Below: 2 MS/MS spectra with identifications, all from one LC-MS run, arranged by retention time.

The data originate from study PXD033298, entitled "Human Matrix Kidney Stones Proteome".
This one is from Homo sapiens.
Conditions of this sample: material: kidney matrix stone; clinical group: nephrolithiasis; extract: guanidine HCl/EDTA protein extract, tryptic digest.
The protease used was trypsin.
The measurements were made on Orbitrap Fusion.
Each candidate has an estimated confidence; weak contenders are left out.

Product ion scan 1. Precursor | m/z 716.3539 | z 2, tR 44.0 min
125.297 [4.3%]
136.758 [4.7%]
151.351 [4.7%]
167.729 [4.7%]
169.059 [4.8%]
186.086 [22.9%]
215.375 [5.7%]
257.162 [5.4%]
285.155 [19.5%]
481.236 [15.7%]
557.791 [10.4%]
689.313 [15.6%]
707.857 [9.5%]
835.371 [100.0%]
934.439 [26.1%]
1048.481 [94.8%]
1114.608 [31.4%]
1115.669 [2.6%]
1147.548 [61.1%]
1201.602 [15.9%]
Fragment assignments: {"169.059": "b2-NH3", "186.086": "b2", "257.162": "a3", "285.155": "b3", "481.236": "b5-NH3", "835.371": "y7", "934.439": "y8", "1048.481": "y9", "1147.548": "y10"}
Best candidate: ANVVNVC[+58.0055]GNQSIR (prob. 90%)
Measured neutral mass: 1430.693 Da

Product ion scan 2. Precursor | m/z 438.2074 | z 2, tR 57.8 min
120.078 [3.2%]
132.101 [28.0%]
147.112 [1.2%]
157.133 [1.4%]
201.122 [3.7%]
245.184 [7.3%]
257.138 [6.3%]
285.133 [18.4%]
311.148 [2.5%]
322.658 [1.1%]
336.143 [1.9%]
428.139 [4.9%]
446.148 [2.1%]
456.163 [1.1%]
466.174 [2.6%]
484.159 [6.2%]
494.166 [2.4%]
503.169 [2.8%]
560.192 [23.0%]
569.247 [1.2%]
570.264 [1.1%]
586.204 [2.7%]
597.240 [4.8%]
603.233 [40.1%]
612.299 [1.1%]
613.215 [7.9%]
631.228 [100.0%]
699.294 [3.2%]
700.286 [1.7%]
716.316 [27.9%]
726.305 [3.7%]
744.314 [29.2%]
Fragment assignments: {"132.101": "y1", "245.184": "y2", "257.138": "a2", "285.133": "b2", "428.139": "b3-H2O", "446.148": "b3", "503.169": "b4", "560.192": "b5", "603.233": "a6", "613.215": "b6-H2O", "631.228": "b6", "716.316": "a7", "726.305": "b7-H2O", "744.314": "b7"}
Best candidate: HFC[+58.0055]GGALI (prob. 90%)
Measured neutral mass: 874.400 Da